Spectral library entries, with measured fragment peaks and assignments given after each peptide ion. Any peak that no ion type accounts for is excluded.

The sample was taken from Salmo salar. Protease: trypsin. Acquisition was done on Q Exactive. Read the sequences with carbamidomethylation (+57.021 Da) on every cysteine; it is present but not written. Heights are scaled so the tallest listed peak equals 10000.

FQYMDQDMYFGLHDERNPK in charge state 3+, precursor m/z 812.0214
1375.659 / 2516 "y11+";
1212.617 / 5118 "y10+";
1065.542 / 5903 "y9+";
895.442 / 3533 "y7+";
758.379 / 3703 "y6+";
753.861 / 2914 "y12++";
643.352 / 6264 "y5+";
514.312 / 1181 "y4+";
439.195 / 1088 "b3+";
276.134 / 10000 "b2+";
259.107 / 3230 "b2-NH3+"
Est. probability: 99%

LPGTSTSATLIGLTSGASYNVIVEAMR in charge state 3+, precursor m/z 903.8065
1396.684 / 8994 "y13+";
1309.655 / 4238 "y12+";
1252.641 / 7886 "y11+";
1181.593 / 10000 "y10+";
1099.584 / 3379 "b12+";
1042.564 / 6855 "b11+";
929.501 / 7969 "b10+";
816.407 / 3967 "b9+";
718.388 / 6470 "y6+";
605.309 / 2200 "y5+";
506.239 / 2632 "y4+";
456.238 / 2119 "b5+";
377.192 / 1975 "y3+";
268.163 / 1863 "b3+";
175.119 / 7021 "y1+"
Est. probability: 99%

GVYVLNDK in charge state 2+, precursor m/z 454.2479
751.397 / 3994 "y6+";
734.364 / 391 "y6-NH3+";
588.336 / 4739 "y5+";
489.267 / 10000 "y4+";
472.242 / 1020 "y4-NH3+";
442.228 / 401 "internal VLND";
376.182 / 5327 "y3+";
359.155 / 2421 "y3-NH3+";
343.161 / 1423 "internal LND";
320.160 / 1042 "b3+";
262.140 / 4121 "y2+";
228.134 / 1019 "internal LN";
157.097 / 1716 "b2+"
Est. probability: 99%

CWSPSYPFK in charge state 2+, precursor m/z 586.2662
825.414 / 3944 "y7+";
738.382 / 2955 "y6+";
554.295 / 2294 "y4+";
434.147 / 848 "b3+";
391.233 / 10000 "y3+";
347.115 / 2606 "b2+";
319.122 / 8564 "a2+";
159.091 / 3453 "imm(W)"
Est. probability: 98%

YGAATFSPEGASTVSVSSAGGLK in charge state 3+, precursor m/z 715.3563
1121.501 / 486 "b12-H2O+";
1092.577 / 914 "y12+";
1052.469 / 838 "b11+";
1034.453 / 289 "b11-H2O+";
1005.553 / 452 "y11+";
981.433 / 1176 "b10+";
963.425 / 458 "b10-H2O+";
904.510 / 2056 "y10+";
805.440 / 10000 "y9+";
787.430 / 869 "y9-H2O+";
718.413 / 3101 "y8+";
698.314 / 769 "b7+";
680.304 / 1175 "b7-H2O+";
619.341 / 7241 "y7+";
611.280 / 411 "b6+";
593.271 / 1035 "b6-H2O+";
532.310 / 2366 "y6+";
503.288 / 377 "y11++";
445.276 / 1108 "y5+";
442.191 / 1350 "internal PEGAS";
374.239 / 2209 "y4+";
363.165 / 486 "b4+";
355.160 / 1114 "internal PEGA";
335.172 / 485 "a4+";
317.217 / 774 "y3+";
301.150 / 312 "internal GAAT";
292.129 / 2389 "b3+";
284.122 / 848 "internal PEG";
227.102 / 1223 "internal PE";
221.092 / 2351 "b2+";
201.123 / 959 "internal TV";
173.128 / 1042 "internal TV-CO"
Est. probability: 99%